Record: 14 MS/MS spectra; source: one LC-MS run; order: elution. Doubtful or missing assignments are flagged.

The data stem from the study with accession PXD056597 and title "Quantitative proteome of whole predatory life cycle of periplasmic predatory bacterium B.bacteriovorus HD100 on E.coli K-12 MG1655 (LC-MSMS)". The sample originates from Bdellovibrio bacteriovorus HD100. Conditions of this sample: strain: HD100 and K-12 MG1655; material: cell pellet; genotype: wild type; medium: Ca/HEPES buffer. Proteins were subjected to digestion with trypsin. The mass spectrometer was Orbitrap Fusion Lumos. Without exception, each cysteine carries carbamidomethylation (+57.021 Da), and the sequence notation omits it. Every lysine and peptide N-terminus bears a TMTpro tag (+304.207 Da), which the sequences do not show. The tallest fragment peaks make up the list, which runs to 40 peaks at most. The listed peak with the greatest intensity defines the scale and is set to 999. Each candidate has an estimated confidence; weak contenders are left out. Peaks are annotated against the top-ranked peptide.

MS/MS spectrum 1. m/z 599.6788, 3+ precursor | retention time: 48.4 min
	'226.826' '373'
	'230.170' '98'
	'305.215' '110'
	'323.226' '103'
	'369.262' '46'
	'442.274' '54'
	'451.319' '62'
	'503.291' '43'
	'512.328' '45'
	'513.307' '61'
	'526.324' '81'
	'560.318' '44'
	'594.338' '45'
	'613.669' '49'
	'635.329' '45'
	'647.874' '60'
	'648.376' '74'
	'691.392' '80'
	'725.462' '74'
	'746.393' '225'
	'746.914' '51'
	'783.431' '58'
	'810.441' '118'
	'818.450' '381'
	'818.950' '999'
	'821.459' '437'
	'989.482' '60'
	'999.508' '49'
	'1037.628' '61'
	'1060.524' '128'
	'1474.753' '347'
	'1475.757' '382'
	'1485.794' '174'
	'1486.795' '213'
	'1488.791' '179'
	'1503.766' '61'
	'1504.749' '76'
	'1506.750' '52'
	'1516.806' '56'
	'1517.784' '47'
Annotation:
  503.291 y4
  560.318 y5 +G
  746.393 y6 +W
  989.482 y8 +NE
  1060.524 y9 +A
  369.262 b1++ +K
  526.324 b4++ +ANE
  647.874 b6++ +WG
  691.392 b7++ +S
  746.914 b8-NH3++
  305.215 tag ion
  648.376 b6++ iso1
Best match: KANEWGSQIR
Certainty: 90%

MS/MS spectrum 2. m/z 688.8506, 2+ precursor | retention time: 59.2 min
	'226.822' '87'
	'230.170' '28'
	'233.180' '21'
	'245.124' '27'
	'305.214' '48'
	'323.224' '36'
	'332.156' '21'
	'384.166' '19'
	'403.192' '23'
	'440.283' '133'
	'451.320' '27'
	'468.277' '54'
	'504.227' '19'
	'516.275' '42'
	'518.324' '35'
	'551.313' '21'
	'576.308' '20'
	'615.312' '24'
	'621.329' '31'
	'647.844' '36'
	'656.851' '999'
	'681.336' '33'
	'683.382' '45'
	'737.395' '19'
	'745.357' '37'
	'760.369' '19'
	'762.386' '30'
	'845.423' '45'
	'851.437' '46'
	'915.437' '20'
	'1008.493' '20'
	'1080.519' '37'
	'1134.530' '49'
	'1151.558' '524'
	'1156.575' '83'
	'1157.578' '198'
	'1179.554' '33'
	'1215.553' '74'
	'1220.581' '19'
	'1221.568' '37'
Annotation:
  576.308 y5
  762.386 y6 +W
  468.277 b1 +Y
  615.312 b2 +M[Oxidation]
  915.437 b4 +WN
  245.124 y2-NH3
  332.156 y3-NH3
  745.357 y6-NH3
  845.423 y7-CH4SO
  551.313 b2-CH4SO
  737.395 b3-CH4SO
  851.437 b4-CH4SO
  440.283 a1
  656.851 precursor-CH4SO++
  305.214 tag ion
Best match: YM[Oxidation]WNLSSR
Certainty: 90%

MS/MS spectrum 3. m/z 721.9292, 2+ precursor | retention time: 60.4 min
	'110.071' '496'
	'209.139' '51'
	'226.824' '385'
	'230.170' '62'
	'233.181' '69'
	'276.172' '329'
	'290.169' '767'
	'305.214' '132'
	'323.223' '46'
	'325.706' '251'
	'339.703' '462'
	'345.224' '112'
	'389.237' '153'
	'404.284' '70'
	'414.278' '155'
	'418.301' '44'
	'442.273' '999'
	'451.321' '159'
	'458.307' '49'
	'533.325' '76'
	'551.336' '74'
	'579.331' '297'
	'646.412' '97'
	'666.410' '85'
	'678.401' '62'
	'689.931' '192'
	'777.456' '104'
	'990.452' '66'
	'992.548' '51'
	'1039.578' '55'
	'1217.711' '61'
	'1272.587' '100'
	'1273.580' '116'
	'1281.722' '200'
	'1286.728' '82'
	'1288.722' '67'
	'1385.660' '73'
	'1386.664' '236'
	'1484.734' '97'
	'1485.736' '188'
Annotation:
  451.321 y1 +K
  666.410 y3 +SQ
  1039.578 y6 +ELM
  404.284 b1 +V
  533.325 b2 +E
  646.412 b3 +L
  777.456 b4 +M
  992.548 b6 +SQ
  305.214 tag ion
Best match: VELMSQK
Certainty: 90%

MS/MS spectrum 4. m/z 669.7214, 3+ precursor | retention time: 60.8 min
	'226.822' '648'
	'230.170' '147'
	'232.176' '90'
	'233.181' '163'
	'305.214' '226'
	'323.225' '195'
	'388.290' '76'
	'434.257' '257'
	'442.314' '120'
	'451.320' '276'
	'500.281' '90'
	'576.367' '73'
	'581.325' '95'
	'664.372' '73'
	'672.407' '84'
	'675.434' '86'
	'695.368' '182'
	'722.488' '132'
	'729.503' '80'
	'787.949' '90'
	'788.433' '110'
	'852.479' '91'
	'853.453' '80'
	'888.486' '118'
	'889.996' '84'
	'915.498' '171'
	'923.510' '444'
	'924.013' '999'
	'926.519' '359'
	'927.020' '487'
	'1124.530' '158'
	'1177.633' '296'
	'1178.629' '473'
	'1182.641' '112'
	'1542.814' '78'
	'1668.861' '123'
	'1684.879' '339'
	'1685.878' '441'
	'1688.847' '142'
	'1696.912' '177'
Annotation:
  451.320 y1 +K
  442.314 y2++ +K
  434.257 b1 +E
  581.325 b2 +F
  695.368 b3 +N
  1124.530 b6 +WQD
  305.214 tag ion
Best match: EFNWQDKK
Certainty: 90%

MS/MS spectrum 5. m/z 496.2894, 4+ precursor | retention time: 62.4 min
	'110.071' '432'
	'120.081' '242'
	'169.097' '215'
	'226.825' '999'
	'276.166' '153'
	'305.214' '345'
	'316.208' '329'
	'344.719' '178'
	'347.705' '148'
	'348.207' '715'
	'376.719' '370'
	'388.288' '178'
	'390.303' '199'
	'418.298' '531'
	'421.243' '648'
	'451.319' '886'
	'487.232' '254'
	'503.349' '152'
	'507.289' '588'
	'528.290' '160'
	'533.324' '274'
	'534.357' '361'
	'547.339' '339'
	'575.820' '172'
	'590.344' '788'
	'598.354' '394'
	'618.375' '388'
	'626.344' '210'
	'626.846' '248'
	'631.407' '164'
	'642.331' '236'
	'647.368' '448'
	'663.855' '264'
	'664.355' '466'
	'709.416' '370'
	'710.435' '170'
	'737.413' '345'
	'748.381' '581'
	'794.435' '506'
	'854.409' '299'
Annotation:
  276.166 y2 +TR
  507.289 y8++
  575.820 y9++ +H
  626.344 y10++ +T
  418.298 b1 +L
  547.339 b2 +E
  618.375 b3 +A
  390.303 a1
  110.071 immonium H
  305.214 tag ion
  626.846 y10++ iso1
Best match: LEAITHPLIREETR
Certainty: 99%

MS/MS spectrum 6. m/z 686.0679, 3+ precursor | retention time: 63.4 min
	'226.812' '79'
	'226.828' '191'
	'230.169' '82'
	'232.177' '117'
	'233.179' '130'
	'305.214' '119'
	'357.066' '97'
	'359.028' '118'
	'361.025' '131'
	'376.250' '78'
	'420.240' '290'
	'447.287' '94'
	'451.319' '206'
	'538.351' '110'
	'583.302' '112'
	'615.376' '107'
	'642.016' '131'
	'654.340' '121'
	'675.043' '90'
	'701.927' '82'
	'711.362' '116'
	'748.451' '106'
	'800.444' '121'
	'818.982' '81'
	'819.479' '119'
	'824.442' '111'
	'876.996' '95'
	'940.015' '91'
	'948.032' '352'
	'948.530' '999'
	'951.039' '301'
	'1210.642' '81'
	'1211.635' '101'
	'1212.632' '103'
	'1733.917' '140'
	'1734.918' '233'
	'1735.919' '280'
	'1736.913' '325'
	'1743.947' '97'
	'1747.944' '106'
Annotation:
  451.319 y1 +K
  538.351 y2 +S
  800.444 y4 +DF
  701.927 y7++ +GIK
  818.982 y9++ +YA
  420.240 b1 +D
  583.302 b2 +Y
  654.340 b3 +A
  711.362 b4 +G
  824.442 b5 +I
  305.214 tag ion
  819.479 y9++ iso1
Best match: DYAGIKDFSK
Certainty: 99%

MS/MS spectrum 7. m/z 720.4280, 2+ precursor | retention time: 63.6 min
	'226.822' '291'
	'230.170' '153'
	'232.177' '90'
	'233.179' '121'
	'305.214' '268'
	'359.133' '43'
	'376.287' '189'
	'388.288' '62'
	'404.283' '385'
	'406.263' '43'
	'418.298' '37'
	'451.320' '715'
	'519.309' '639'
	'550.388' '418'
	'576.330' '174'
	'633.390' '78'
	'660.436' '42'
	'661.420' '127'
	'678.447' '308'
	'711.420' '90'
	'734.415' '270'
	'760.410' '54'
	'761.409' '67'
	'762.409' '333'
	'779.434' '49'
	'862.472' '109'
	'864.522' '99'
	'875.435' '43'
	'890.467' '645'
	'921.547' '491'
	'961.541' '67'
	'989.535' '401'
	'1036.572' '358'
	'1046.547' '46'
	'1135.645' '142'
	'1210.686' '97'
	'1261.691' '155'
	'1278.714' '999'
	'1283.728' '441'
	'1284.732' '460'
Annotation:
  451.320 y1 +K
  550.388 y2 +V
  678.447 y3 +Q
  864.522 y4 +W
  921.547 y5 +G
  1036.572 y6 +D
  404.283 b1 +V
  519.309 b2 +D
  576.330 b3 +G
  762.409 b4 +W
  890.467 b5 +Q
  989.535 b6 +V
  660.436 y3-H2O
  661.420 y3-NH3
  376.287 a1
  734.415 a4
  862.472 a5
  961.541 a6
  711.420 precursor-H2O++
  359.133 internal DGW
  305.214 tag ion
Best match: VDGWQVK
Certainty: 99%

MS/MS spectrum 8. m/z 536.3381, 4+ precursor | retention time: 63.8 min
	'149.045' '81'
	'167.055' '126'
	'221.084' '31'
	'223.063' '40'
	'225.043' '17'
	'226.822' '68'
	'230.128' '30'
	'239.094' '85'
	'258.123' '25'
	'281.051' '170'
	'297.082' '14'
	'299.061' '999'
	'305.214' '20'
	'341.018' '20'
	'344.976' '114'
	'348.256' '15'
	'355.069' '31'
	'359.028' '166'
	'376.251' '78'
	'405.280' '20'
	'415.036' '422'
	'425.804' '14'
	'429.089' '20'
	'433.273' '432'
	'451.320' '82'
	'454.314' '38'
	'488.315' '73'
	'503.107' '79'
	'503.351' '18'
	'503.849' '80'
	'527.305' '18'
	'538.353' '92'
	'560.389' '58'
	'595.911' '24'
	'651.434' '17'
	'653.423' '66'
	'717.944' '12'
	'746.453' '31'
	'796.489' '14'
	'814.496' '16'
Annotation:
  451.320 y1 +K
  538.353 y2 +S
  651.434 y3 +I
  454.314 b3++ +KAV
  503.849 b4++ +V
  560.389 b5++ +L
  595.911 b6++ +A
  653.423 b7++ +D
  717.944 b8++ +E
  746.453 b9++ +G
  305.214 tag ion
Best match: KAVVLADEGISK
Certainty: 90%

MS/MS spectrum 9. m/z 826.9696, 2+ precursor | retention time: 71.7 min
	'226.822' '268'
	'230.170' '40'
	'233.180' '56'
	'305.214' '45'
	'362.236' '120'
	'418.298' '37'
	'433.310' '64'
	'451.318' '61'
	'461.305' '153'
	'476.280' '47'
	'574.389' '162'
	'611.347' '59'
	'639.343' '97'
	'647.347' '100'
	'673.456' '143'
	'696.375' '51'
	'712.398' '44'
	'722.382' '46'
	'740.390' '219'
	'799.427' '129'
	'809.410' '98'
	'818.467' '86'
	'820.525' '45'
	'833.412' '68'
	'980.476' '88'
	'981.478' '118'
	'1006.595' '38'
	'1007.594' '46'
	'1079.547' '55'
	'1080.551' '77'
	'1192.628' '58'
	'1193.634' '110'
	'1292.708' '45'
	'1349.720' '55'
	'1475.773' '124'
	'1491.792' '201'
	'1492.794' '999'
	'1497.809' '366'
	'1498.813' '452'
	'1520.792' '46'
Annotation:
  647.347 y6
  833.412 y8 +GE
  980.476 y9 +F
  1079.547 y10 +V
  1192.628 y11 +L
  362.236 b1 +G
  461.305 b2 +V
  574.389 b3 +L
  673.456 b4 +V
  820.525 b5 +F
  1006.595 b7 +GE
  433.310 a2
  305.214 tag ion
  1007.594 b7 iso1
Best match: GVLVFGESQGSLR
Certainty: 99%

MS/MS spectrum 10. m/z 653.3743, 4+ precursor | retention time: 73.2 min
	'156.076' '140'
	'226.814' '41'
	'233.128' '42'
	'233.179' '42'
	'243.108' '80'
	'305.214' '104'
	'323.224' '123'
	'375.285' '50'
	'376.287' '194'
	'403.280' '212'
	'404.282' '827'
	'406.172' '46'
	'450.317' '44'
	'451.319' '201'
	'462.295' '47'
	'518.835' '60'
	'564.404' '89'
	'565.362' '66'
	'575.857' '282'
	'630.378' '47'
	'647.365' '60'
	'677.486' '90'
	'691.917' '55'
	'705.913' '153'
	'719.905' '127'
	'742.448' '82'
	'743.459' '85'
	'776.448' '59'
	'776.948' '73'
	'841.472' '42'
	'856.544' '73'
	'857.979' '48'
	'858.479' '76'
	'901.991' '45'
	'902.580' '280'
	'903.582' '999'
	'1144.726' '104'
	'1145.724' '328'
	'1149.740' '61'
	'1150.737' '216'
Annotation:
  451.319 y1 +K
  565.362 y2 +N
  841.472 y4 +FE
  462.295 b3++ +EKG
  518.835 b4++ +I
  575.857 b5++ +N
  705.913 b7++ +PY
  305.214 tag ion
Best match: EKGINPYPYVFENK
Certainty: 90%

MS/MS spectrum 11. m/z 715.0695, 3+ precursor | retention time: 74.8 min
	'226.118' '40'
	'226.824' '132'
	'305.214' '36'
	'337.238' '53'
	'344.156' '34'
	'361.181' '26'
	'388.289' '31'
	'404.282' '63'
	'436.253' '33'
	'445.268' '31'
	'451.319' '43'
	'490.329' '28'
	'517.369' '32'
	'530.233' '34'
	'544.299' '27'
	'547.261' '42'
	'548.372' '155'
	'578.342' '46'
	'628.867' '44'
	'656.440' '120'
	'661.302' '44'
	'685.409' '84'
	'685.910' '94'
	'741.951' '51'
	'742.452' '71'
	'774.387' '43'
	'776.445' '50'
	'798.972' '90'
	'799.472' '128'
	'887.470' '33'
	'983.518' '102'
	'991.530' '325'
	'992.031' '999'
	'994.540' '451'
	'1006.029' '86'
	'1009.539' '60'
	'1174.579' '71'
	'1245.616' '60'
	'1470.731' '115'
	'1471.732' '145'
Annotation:
  361.181 y3 +GER
  547.261 y4 +W
  661.302 y5 +N
  774.387 y6 +L
  887.470 y7 +L
  1174.579 y10 +GET
  1245.616 y11 +A
  1470.731 y13 +PQ
  404.282 b1 +V
  517.369 b2 +L
  337.238 b3++ +R
  578.342 b8++
  628.867 b9++ +T
  685.409 b10++ +L
  741.951 b11++ +L
  798.972 b12++ +N
  344.156 y3-NH3
  530.233 y4-NH3
  656.440 b3-NH3
  305.214 tag ion
  685.910 b10++ iso1
  742.452 b11++ iso1
  799.472 b12++ iso1
  1471.732 y13 iso1
Best match: VLRPQAGETLLNWGER
Certainty: 99%

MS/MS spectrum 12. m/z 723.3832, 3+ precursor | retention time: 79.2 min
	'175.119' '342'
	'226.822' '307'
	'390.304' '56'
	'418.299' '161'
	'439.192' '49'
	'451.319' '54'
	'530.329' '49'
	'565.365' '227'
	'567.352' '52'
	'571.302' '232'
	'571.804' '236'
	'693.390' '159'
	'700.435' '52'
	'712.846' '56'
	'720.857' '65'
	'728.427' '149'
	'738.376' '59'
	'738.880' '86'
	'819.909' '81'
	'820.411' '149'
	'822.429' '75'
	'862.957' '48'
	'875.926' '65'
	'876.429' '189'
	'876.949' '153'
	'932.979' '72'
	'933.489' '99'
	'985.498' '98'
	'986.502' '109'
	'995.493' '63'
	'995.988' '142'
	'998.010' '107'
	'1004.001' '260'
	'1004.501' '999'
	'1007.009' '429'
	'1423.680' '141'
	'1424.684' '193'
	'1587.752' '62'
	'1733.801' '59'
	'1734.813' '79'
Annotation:
  175.119 y1 +R
  530.329 y4 +LLE
  693.390 y5 +Y
  822.429 y6 +E
  985.498 y7 +Y
  571.302 y8++ +R
  720.857 y11++ +PSD
  875.926 y13++ +FY
  418.299 b1 +I
  565.365 b2 +F
  728.427 b3 +Y
  738.376 b9++
  819.909 b10++ +Y
  1423.680 y11-NH3
  1733.801 y13-NH3
  390.304 a1
  700.435 a3
  571.804 y8++ iso1
  738.880 b9++ iso1
  820.411 b10++ iso1
  986.502 y7 iso1
  1424.684 y11-NH3 iso1
  1734.813 y13-NH3 iso1
Best match: IFYPSDRYEYLLER
Certainty: 50%
Competing matches: IFYPSDRYEYLIER (confidence 50%)
Leucine and isoleucine cannot be told apart here.

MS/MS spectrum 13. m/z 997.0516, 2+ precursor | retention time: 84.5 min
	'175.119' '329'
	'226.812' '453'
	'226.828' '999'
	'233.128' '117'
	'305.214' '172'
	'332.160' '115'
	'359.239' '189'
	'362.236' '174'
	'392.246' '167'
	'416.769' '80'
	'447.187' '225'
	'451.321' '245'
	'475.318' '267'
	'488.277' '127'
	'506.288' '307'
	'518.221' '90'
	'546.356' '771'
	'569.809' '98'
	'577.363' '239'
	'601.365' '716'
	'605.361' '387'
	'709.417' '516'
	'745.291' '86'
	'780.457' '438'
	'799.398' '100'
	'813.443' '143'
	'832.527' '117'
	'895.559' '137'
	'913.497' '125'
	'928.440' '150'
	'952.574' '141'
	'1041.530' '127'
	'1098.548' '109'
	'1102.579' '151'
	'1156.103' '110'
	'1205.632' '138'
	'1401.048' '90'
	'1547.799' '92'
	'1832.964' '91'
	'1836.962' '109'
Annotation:
  451.321 y1 +K
  895.559 y5
  952.574 y6 +G
  799.398 b4
  928.440 b5 +E
  1041.530 b6 +L
  1098.548 b7 +G
  305.214 tag ion
Best match: MSFEELGPTFVK
Certainty: 90%

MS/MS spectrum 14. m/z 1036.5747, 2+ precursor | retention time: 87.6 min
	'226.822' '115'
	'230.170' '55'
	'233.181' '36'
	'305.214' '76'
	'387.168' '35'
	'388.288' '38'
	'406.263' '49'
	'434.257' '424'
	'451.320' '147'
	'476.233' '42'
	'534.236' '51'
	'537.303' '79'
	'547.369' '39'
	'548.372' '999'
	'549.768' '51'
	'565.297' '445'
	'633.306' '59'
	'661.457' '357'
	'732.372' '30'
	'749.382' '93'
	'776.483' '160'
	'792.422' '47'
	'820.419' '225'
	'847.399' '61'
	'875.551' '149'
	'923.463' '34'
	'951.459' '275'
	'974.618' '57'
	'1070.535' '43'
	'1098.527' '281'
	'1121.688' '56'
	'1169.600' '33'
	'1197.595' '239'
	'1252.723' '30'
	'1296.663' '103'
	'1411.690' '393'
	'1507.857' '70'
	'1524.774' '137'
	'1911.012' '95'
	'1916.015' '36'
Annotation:
  451.320 y1 +K
  548.372 y2 +P
  661.457 y3 +L
  776.483 y4 +D
  875.551 y5 +V
  974.618 y6 +V
  1121.688 y7 +F
  1252.723 y8 +M
  1507.857 y11 +PSA
  434.257 b1 +E
  565.297 b2 +M
  749.382 b4 +PS
  820.419 b5 +A
  951.459 b6 +M
  1098.527 b7 +F
  1197.595 b8 +V
  1296.663 b9 +V
  1411.690 b10 +D
  1524.774 b11 +L
  406.263 a1
  537.303 a2
  792.422 a5
  923.463 a6
  1070.535 a7
  1169.600 a8
  387.168 internal MPSA
  534.236 internal PSAMF
  633.306 internal PSAMFV
  305.214 tag ion
Best match: EMPSAMFVVDLPK
Certainty: 99%